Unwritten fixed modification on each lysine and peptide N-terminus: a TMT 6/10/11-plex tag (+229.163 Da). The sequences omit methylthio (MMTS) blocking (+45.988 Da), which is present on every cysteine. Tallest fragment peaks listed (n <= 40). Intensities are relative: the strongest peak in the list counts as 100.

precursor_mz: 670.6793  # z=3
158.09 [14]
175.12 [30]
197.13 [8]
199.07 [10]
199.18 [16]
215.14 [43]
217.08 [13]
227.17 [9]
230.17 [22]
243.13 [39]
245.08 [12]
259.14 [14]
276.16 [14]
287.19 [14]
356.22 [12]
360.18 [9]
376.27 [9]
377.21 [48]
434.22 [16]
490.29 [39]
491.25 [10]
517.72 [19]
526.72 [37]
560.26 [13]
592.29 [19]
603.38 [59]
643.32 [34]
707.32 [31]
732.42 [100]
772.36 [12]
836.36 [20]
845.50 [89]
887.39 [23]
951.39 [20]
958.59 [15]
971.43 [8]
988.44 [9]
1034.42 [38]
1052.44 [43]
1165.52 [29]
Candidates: {"GM[+15.9949]GTDEDTLIEILTTR": "99%"}
Molecular formula: C81[13C]4H145N20[15N]O32S
Share of listed intensity explained: 92%
Bond coverage: 15 of 15
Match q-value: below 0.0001
Organism: Rattus norvegicus
Neutral mass: 2009.016 Da
Stretches of unproven order: none
Identified fragments: y1 +R (175.12); y2 +T (276.16); y3 +T (377.21); y4 +L (490.29); y5 +I (603.38); y6 +E (732.42); y7 +I (845.50); y8 +L (958.59); b1 +G (287.19); b2 +M[+15.9949] (434.22); b3 +G (491.25); b4 +T (592.29); b5 +D (707.32); b6 +E (836.36); b7 +D (951.39); b8 +T (1052.44); b9 +L (1165.52); y1-NH3 (158.09); y2-NH3 (259.14); y3-NH3 (360.18); b5-CH4SO (643.32); b6-CH4SO (772.36); b7-CH4SO (887.39); b8-CH4SO (988.44); b8-H2O (1034.42); int TL-H2O (197.13); int TD-H2O (199.07); int LI-CO (199.18); int TL (215.14); int TD (217.08); int LI (227.17); int IE (243.13); int DE (245.08); int LIE (356.22); intact tag (230.17)

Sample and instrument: Species listed for the study: Mus musculus and Rattus norvegicus. The proteins underwent trypsin digestion. MS instrument: Q Exactive HF.